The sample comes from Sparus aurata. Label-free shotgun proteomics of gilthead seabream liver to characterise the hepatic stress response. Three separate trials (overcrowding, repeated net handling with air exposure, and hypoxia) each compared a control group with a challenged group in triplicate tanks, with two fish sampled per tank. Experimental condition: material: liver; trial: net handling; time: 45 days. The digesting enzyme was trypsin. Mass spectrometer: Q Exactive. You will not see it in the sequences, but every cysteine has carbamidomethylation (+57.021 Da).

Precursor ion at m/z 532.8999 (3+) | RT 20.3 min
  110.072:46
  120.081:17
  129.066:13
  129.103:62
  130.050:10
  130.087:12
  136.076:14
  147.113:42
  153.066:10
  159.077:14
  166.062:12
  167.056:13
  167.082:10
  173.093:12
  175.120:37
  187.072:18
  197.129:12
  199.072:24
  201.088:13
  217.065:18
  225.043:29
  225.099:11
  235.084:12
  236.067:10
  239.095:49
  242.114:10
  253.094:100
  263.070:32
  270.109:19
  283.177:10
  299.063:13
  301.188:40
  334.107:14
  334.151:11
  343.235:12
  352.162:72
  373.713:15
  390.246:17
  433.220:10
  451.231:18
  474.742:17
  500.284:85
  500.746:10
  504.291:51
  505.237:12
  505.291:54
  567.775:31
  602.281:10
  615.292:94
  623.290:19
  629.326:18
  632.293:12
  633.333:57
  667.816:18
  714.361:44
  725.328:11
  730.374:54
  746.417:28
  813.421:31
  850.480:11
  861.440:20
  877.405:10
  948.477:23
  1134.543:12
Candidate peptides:
* M[Oxidation]DAEGESDLENSRK (99%)
Molecular formula: C61H101N19O29S | Calculated monoisotopic mass: 1595.6733 Da | Precursor error: +2.8 ppm | Explained intensity: 33% | Bonds covered: 11 of 13 | Species: Sparus aurata | Stretches of unproven order: G5-E6, S12-R13
Identified fragments: y1-H2O 129.10, y5 633.33, y4 504.29, y1 147.11, b2 263.07, y10++ 567.78, y6 746.42, b2-CH4SO 199.07, y8 948.48, y7 861.44, b3-CH4SO 270.11, y11-H2O++ 623.29, y12++ 667.82, y8++ 474.74, y3 390.25, y6++ 373.71, b3 334.11, y1-NH3 130.09, y11++ 632.29, y10 1134.54, y13++ 725.33